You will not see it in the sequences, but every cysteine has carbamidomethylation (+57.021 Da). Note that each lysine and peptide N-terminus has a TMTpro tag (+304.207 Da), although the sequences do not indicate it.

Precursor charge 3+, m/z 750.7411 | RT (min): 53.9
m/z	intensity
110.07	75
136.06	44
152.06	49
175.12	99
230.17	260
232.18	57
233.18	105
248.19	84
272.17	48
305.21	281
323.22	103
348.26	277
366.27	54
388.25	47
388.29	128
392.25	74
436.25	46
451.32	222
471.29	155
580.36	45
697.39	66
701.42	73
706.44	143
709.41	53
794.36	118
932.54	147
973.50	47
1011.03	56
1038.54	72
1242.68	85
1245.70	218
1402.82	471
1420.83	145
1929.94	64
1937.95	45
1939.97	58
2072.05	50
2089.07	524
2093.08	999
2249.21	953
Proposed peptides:
1. MENDESVKEEK, probability 90%
Formula: C77[13C]21H163N17[15N]6O33S; Precursor mass error: -0.7 ppm; Cleavages seen: 5 of 10; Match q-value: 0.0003; Observed mass: 2249.201 Da; Order taken from the database: E2-D4, E5-K8
Fragment matches: 305.21 (intact tag), 436.25 (b1+), 451.32 (y1+), 580.36 (y2+), 709.41 (y3+), 794.36 (b4+)

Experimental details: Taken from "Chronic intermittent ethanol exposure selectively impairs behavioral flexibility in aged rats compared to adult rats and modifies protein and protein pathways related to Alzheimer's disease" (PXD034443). Sampled organism(s): Rattus norvegicus. The sample was digested using trypsin. The mass spectrometer used for acquisition was Q Exactive HF.